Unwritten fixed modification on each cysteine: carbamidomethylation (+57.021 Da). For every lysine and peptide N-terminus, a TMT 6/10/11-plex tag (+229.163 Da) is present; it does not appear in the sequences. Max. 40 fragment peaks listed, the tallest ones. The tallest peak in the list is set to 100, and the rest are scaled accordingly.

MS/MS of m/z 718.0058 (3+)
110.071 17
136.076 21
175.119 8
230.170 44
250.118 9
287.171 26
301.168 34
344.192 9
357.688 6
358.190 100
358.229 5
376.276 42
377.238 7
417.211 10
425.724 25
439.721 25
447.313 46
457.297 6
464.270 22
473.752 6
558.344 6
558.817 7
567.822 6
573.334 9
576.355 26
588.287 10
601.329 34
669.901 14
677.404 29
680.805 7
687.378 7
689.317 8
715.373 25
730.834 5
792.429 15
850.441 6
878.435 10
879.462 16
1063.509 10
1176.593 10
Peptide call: FSHNYLS[Phospho]DSDTEAK [almost certain]
Mods: phosphorylation on S7; Formula: C85[13C]8H141N20[15N]2O34P; Monoisotopic mass: 2150.9927 Da; Mass error: +1.3 ppm; Intensity explained: 80%; Order not shown by the fragments: L6-D8
Ion assignments: 358.19 -> b4++, 447.31 -> y2, 230.17 -> tag ion, 376.28 -> y1, 301.17 -> b3++, 601.33 -> b3, 677.40 -> y4, 576.36 -> y3, 715.37 -> b4, 439.72 -> b5++, 464.27 -> b2, 136.08 -> imm Y, 110.07 -> imm H, 879.46 -> y6, 792.43 -> y5, 588.29 -> b8-H3PO4++, 1063.51 -> y8-H3PO4, 1176.59 -> y9-H3PO4, 878.44 -> b5, 573.33 -> a3, 689.32 -> b10-H3PO4++, 377.24 -> b1, 687.38 -> a4, 558.34 -> y3-H2O, 850.44 -> a5

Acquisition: The biological material was derived from Rattus norvegicus. Sample details: strain: INS-1E; material: cell lysate; medium: Krebs-Ringer bicarbonate HEPES buffer; extract: TiO2 phosphopeptide-enriched; multiplexed conditions: high glucose 16.7 mM and low glucose 2.5 mM at 5, 30 and 60 min. Proteins were proteolysed with trypsin. Source instrument: LTQ Orbitrap Elite.